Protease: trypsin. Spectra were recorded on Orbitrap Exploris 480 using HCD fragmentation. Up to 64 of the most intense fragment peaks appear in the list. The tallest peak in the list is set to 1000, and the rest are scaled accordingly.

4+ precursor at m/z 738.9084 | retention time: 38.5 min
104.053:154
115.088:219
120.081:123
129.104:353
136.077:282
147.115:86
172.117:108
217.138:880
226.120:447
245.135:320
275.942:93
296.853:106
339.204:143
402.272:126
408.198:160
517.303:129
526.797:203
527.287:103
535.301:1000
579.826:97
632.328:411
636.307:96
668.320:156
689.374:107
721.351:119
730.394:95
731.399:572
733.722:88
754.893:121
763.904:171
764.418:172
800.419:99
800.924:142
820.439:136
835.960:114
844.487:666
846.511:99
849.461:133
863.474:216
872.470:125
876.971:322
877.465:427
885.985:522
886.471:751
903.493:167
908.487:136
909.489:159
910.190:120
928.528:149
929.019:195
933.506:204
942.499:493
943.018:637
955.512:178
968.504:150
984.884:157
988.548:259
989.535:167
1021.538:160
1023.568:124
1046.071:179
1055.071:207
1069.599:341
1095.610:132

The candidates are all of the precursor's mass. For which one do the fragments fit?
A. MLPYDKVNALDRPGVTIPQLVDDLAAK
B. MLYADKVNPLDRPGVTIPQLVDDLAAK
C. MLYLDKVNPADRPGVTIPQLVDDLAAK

C, peptide MLYLDKVNPADRPGVTIPQLVDDLAAK. b and y ions matched to peaks: 12 for A, 13 for B and 17 for C.

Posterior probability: 99%
Fragment ions:
immonium M 104.053
y_1-H2O+ 129.104
immonium Y 136.077
y_1+ 147.115
a_2+ 217.138
int. PQ 226.120
b_2+ 245.135
int. IPQ 339.204
y_4+ 402.272
b_3+ 408.198
y_5+ 517.303
y_10-NH3++ 526.797
y_10++ 535.301
y_6+ 632.328
b_5+ 636.307
y_21+++ 730.394
y_7+ 731.399
b_6+ 764.418
y_8+ 844.487
b_7+ 863.474
b_16-H2O++ 876.971
b_16-NH3++ 877.465
b_16++ 885.985
y_25+++ 903.493
b_17-H2O++ 933.506
b_17++ 942.499
y_9-NH3+ 955.512
y_19++ 988.548
b_19-H2O++ 1046.071
b_19++ 1055.071
y_10+ 1069.599